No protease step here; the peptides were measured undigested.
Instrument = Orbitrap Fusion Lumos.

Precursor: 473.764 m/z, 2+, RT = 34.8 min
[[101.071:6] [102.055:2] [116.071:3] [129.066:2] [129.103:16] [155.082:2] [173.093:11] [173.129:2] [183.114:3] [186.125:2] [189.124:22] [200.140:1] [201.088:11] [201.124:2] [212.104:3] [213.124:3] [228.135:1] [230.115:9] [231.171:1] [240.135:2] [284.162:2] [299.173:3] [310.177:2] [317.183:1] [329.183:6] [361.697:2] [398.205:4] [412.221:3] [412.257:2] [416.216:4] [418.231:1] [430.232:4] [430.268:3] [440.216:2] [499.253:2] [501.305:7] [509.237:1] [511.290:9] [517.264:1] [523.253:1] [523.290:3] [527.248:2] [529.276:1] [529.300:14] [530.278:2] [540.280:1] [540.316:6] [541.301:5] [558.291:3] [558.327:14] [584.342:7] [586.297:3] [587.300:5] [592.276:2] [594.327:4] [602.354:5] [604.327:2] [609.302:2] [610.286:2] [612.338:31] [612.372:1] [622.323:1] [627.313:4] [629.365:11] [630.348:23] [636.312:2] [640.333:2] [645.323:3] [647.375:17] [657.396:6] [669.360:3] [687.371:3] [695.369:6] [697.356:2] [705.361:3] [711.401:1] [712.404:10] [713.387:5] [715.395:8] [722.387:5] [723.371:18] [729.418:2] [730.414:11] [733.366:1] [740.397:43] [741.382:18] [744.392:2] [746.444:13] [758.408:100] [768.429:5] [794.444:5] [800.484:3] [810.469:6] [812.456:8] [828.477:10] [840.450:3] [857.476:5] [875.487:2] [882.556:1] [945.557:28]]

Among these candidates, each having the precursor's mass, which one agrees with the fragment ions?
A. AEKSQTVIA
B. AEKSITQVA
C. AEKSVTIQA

B, sequence AEKSITQVA. Count of matched b and y ions: 8 for A, 12 for B and 7 for C.

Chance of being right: 0.99
Annotated peaks:
101.071 Imm-Q
102.055 Imm-E
173.093 a2
173.129 int(SI-CO)
183.114 int(SI-H2O)
189.124 y2
200.140 int(QV-CO)
201.088 b2
201.124 int(SI)
212.104 int(TQ-H2O)
228.135 int(QV)
230.115 int(TQ)
299.173 y3-H2O
317.183 y3
329.183 b3
398.205 b4-H2O
416.216 b4
418.231 y4
430.232 int(SITQ)
430.268 int(KSIT)
501.305 a5
511.290 b5-H2O
529.300 b5
602.354 a6
612.338 b6-H2O
630.348 b6
729.418 y7-NH3
730.414 a7
740.397 b7-H2O
741.382 b7-NH3
746.444 y7
758.408 b7
840.450 b8-NH3
857.476 b8
875.487 y8